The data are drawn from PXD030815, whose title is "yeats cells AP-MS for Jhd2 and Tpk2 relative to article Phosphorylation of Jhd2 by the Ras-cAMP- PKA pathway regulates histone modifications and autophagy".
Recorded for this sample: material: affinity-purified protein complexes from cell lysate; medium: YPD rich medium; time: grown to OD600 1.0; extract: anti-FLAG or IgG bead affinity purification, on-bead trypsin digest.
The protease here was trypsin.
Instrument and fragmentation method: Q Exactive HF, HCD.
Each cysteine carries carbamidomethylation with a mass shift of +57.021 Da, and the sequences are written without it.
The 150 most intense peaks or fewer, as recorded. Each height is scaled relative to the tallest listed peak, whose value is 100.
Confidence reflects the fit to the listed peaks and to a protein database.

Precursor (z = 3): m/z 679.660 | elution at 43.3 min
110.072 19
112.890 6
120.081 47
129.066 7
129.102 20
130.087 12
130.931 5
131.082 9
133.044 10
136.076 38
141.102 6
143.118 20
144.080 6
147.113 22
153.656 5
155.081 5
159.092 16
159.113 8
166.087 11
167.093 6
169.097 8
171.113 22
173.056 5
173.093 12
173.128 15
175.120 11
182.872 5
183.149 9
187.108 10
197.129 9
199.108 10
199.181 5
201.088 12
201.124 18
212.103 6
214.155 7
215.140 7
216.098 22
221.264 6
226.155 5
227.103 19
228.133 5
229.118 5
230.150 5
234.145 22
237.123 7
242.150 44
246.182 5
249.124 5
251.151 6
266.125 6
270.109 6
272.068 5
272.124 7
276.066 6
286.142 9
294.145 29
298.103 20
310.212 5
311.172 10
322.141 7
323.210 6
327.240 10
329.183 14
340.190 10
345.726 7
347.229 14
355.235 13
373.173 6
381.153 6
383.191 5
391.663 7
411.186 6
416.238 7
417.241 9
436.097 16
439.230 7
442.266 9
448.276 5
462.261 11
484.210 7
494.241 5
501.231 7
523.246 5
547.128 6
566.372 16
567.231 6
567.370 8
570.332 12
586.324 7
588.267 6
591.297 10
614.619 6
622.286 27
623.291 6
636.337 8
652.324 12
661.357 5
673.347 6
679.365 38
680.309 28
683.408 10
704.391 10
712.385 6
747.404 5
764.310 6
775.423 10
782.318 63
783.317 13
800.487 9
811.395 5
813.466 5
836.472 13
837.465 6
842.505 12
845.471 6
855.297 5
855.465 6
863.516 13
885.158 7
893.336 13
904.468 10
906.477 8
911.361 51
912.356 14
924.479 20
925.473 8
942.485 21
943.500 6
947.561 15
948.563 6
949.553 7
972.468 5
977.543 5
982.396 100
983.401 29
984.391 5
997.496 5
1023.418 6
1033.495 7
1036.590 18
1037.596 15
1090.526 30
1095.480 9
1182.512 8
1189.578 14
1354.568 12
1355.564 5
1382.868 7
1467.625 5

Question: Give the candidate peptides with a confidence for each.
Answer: AGIISQLGDSIAECCDLSK [almost certain]

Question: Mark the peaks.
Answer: 147.113 -> y1+, 234.145 -> y2+, 347.229 -> y3+, 462.261 -> y4+, 622.286 -> y5+, 782.318 -> y6+, 391.663 -> y6++, 911.361 -> y7+, 982.396 -> y8+, 1095.480 -> y9+, 1182.512 -> y10+, 1354.568 -> y12+, 129.066 -> b2+, 242.150 -> b3+, 355.235 -> b4+, 442.266 -> b5+, 683.408 -> b7+, 855.465 -> b9+, 942.485 -> b10+, 129.102 -> y1-H2O+, 130.087 -> y1-NH3+, 764.310 -> y6-H2O+, 924.479 -> b10-H2O+, 214.155 -> a3+, 327.240 -> a4+, 286.142 -> int. LGD, 311.172 -> int. ISQ-H2O, 329.183 -> int. ISQ, 373.173 -> int. LGDS, 436.097 -> int. CCD, 133.044 -> C(cam) immonium, 623.291 -> y5+ M+1, 783.317 -> y6+ M+1, 983.401 -> y8+ M+1, 1355.564 -> y12+ M+1